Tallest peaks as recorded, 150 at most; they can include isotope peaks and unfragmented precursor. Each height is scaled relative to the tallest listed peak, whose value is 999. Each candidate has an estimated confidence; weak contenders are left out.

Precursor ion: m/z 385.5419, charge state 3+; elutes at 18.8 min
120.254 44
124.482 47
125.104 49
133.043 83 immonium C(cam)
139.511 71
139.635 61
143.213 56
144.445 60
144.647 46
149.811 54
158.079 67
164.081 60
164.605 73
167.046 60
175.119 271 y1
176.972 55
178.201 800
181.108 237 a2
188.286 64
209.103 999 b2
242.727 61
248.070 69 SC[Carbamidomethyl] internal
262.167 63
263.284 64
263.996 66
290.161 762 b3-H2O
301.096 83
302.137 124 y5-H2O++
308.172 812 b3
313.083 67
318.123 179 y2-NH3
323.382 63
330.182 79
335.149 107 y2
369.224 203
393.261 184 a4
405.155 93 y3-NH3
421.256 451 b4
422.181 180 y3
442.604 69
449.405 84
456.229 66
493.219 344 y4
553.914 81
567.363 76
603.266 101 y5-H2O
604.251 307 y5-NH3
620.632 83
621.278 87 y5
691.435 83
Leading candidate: HAVLIQASC[Carbamidomethyl]R - near certain, 99%
PTMs: carbamidomethylation on C9
Calculated monoisotopic mass: 1153.6026 Da
From protein: Molybdenum cofactor biosynthesis protein 1 (Mocs1, Q5RKZ7)
Position in protein: 573-582
Protein's organism: Mus musculus
Measured neutral mass: 1153.604 Da
Order taken from the database: H1-A2

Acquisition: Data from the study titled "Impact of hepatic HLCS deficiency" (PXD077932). Sample organism: Mus musculus. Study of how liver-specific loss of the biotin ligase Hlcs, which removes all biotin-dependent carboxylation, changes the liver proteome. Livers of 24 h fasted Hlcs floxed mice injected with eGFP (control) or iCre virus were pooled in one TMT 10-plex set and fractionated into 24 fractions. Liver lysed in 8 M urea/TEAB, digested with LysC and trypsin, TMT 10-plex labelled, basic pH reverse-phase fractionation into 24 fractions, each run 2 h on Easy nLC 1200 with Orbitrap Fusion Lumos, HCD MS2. Sample conditions: run type: fraction series; material: liver; genotype: Hlcs floxed; time: 24 h fasted; tmt mix: eGFP-injected control and iCre-injected Hlcs liver knockout; fraction: 3. enzyme=trypsin. Spectra were acquired by HCD fragmentation; the instrument was Orbitrap Fusion Lumos.